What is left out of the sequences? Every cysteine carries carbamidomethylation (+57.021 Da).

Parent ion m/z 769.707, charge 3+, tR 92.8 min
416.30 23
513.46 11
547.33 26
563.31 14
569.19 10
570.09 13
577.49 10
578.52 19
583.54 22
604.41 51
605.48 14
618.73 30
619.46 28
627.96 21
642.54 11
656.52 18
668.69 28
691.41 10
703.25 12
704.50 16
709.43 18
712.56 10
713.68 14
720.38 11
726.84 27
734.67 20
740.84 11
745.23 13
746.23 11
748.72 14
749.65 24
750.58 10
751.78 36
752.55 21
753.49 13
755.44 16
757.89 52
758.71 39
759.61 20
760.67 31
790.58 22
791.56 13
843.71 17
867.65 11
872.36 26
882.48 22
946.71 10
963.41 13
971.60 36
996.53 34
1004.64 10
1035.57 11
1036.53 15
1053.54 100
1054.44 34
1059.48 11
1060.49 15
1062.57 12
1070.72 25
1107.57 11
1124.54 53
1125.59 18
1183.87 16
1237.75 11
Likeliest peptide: YK(+8)EDGTGLVVLAGNDYGMGSSR(+10) (very high)
PTMs: a heavy SILAC label on K2 and a heavy SILAC label on R22
Elemental formula: C85[13C]12H153N21[15N]6O35S
Backbone bonds with an ion: 10 of 21
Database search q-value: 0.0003
Protein's organism: Staphylococcus aureus
Measured neutral mass: 2306.099 Da
Order not shown by the fragments: Y1-K2, E3-V9, D15-Y16, G19-R22
Matched peaks:
416.30  y4
547.33  y5
604.41  y6
605.48  y6 M+1
627.96  b12++
656.52  b13++
704.50  b14-H2O++
713.68  b14++
843.71  b16-H2O++
882.48  y8
946.71  b18++
971.60  b9
996.53  y9
1004.64  y20++
1035.57  y10-H2O
1036.53  y10-NH3
1053.54  y10
1054.44  y10 M+1
1070.72  b10
1107.57  y11-NH3
1124.54  y11
1125.59  y11 M+1

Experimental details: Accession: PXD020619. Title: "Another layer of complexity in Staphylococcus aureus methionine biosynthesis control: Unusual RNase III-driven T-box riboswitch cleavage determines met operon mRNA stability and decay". The specimen is from Staphylococcus aureus subsp. aureus str. Newman. The proteins were cleaved with trypsin. Method used for fragmentation: CID. MS2 resolution: low (0.5 m/z tolerance).